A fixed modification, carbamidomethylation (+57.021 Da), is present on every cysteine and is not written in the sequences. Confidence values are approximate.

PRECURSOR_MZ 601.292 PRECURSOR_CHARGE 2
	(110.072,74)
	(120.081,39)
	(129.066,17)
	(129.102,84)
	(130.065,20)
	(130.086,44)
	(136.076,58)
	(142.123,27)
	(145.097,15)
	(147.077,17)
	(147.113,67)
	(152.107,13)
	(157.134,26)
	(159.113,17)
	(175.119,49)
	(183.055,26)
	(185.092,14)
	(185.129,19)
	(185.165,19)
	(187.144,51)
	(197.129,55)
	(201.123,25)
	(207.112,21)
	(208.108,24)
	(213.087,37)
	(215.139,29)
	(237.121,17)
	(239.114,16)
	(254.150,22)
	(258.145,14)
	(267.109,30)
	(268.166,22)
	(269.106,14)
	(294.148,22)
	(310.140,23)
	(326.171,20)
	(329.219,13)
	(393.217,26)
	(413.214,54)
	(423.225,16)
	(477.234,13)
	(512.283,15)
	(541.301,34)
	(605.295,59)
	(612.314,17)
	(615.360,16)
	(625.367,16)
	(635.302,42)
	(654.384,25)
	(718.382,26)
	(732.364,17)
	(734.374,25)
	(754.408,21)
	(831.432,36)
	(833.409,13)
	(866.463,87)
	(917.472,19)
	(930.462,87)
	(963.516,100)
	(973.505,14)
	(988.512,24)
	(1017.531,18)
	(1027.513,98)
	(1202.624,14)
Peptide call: SSPPDLPDVM(ox)K (99%)
Molecular formula: C51H84N12O19S | Intensity explained: 44% | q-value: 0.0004 | Stretches of unproven order: P7-D8
Peak annotations:
	(110.072,74) (?)
	(120.081,39) (?)
	(129.066,17) (?)
	(129.102,84) (y1-H2O)
	(130.065,20) (?)
	(130.086,44) (y1-NH3)
	(136.076,58) (?)
	(142.123,27) (?)
	(145.097,15) (?)
	(147.077,17) (a2)
	(147.113,67) (y1)
	(152.107,13) (?)
	(157.134,26) (?)
	(159.113,17) (?)
	(175.119,49) (?)
	(183.055,26) (?)
	(185.092,14) (?)
	(185.129,19) (?)
	(185.165,19) (?)
	(187.144,51) (?)
	(197.129,55) (?)
	(201.123,25) (?)
	(207.112,21) (?)
	(208.108,24) (?)
	(213.087,37) (?)
	(215.139,29) (?)
	(237.121,17) (?)
	(239.114,16) (?)
	(254.150,22) (?)
	(258.145,14) (?)
	(267.109,30) (?)
	(268.166,22) (?)
	(269.106,14) (?)
	(294.148,22) (y2)
	(310.140,23) (int. PPD)
	(326.171,20) (int. PDL)
	(329.219,13) (y3-CH4SO)
	(393.217,26) (y3)
	(413.214,54) (?)
	(423.225,16) (int. PPDL)
	(477.234,13) (?)
	(512.283,15) (?)
	(541.301,34) (y5-CH4SO)
	(605.295,59) (y5)
	(612.314,17) (?)
	(615.360,16) (?)
	(625.367,16) (?)
	(635.302,42) (int. PPDLPD)
	(654.384,25) (y6-CH4SO)
	(718.382,26) (y6)
	(732.364,17) (?)
	(734.374,25) (?)
	(754.408,21) (?)
	(831.432,36) (?)
	(833.409,13) (y7)
	(866.463,87) (y8-CH4SO)
	(917.472,19) (?)
	(930.462,87) (y8)
	(963.516,100) (y9-CH4SO)
	(973.505,14) (?)
	(988.512,24) (?)
	(1017.531,18) (?)
	(1027.513,98) (y9)
	(1202.624,14) (?)

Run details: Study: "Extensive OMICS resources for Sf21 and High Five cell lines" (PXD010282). Species in the dataset: Spodoptera frugiperda and Trichoplusia ni. The sample: strain: Sf21; material: cells; extract: tryptic peptides, high pH reversed-phase prefractionated; method: MaxQuant Andromeda peak list, HCD FTMS. For digestion, trypsin was used. Fragments with a clear isotope pattern were recalculated as singly charged ions.